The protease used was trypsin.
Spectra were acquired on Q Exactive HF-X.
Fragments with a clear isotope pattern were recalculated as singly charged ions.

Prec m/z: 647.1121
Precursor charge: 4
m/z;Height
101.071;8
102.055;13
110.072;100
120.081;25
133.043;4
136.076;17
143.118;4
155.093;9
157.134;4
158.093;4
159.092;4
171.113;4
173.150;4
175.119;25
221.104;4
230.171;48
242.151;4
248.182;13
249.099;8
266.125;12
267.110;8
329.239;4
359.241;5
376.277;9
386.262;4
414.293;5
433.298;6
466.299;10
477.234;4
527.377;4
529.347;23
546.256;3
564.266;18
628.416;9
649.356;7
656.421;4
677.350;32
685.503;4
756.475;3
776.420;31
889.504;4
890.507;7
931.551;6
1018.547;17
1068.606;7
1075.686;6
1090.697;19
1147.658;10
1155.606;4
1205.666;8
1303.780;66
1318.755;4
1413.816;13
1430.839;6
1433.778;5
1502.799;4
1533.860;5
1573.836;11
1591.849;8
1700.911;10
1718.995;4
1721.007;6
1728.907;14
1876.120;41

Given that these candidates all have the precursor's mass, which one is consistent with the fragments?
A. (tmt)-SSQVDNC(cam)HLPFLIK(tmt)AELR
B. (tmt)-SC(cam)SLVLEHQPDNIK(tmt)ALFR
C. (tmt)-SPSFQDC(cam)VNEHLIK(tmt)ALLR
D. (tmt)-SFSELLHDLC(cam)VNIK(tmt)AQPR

B, peptide (tmt)-SC(cam)SLVLEHQPDNIK(tmt)ALFR.

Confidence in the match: 99%
Interpreted peaks:
ion	m/z
immonium Q	101.071
immonium E	102.055
immonium H	110.072
immonium F	120.081
immonium C(cam)	133.043
y1-NH3	158.093
y1	175.119
whole tag	230.171
b2	477.234
b3-H2O	546.256
b3	564.266
a4	649.356
b4	677.350
b5	776.420
b6	889.504
b7	1018.547
y7	1090.697
b8	1155.606
y10-NH3	1413.816
y10	1430.839